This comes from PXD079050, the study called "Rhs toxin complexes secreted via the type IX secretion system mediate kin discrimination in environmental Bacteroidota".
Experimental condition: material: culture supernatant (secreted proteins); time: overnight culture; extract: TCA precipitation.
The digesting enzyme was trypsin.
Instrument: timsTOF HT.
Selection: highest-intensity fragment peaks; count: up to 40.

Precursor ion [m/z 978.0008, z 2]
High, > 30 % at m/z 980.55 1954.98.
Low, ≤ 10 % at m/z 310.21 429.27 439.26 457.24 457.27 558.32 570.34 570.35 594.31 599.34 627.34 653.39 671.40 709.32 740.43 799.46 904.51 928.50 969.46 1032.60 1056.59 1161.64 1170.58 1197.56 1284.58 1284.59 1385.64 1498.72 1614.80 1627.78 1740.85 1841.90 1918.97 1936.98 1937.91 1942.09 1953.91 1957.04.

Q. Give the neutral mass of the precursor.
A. With 1.00728 as the proton mass, (m/z − 1.00728) × 2 = 1953.987 Da.

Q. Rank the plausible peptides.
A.
1. LTLELTSPEYVDHFYK (99%)

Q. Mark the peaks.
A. 310.21 -> b3-18, 429.27 -> a4, 439.26 -> b4-18, 457.24 -> y3, 457.27 -> b4, 570.35 -> b5, 594.31 -> y4, 653.39 -> b6-18, 671.40 -> b6, 709.32 -> y5, 740.43 -> b7-18, 1197.56 -> y9, 1284.59 -> y10, 1385.64 -> y11, 1627.78 -> y13, 1740.85 -> y14, 1841.90 -> y15, 1954.98 -> p